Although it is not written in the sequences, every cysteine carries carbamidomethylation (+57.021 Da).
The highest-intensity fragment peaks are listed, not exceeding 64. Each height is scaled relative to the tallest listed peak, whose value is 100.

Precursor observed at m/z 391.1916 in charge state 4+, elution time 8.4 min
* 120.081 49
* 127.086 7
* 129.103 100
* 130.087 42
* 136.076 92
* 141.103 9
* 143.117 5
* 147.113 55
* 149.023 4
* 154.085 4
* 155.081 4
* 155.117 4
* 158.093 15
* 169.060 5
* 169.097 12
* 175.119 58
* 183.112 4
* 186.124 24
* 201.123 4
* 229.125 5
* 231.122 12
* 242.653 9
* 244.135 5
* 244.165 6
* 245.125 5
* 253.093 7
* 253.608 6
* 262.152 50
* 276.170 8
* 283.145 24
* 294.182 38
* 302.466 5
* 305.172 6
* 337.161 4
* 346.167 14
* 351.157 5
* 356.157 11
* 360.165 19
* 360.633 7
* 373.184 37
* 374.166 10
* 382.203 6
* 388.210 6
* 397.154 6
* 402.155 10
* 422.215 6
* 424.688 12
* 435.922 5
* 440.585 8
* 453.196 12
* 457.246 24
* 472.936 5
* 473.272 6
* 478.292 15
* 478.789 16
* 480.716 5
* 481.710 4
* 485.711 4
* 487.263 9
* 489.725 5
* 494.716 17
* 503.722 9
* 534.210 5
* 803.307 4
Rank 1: GKHDGSHEGTVYFK, probability 99%
Modified residues: none
Theoretical neutral mass: 1560.7321 Da
Precursor mass error: +3.3 ppm
Share of listed intensity explained: 56%
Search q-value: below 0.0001
From protein: Tubulin-specific chaperone E (TBCE, Q15813)
Protein positions: 47-60
Organism: Homo sapiens
Fragment assignments: y1-H2O at 129.103; imm Y at 136.076; y1 at 147.113; imm F at 120.081; y1-NH3 at 130.087; y2 at 294.182; y3 at 457.246; b2 at 186.124; b7++ at 360.165; b10-H2O++ at 494.716; b9++ at 453.196; b2-NH3 at 169.097; b8++ at 424.688; b10++ at 503.722; y2-H2O at 276.170; int(HD) at 253.093; b3-H2O at 305.172; y7++ at 422.215; y3++ at 229.125; b9+++ at 302.466; b7-H2O++ at 351.157; int(TV) at 201.123; int(TV-H2O) at 183.112

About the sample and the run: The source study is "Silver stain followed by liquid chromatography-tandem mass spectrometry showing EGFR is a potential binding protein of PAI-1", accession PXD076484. The sample was sourced from Homo sapiens. Sample details: strain: Panc-1; material: pancreatic ductal adenocarcinoma cells; treatment: pull-down with bait Flag-PAI-1; extract: anti-Flag immunoprecipitate. The protease used was trypsin. Mass spectrometer Q Exactive Plus, fragmentation HCD.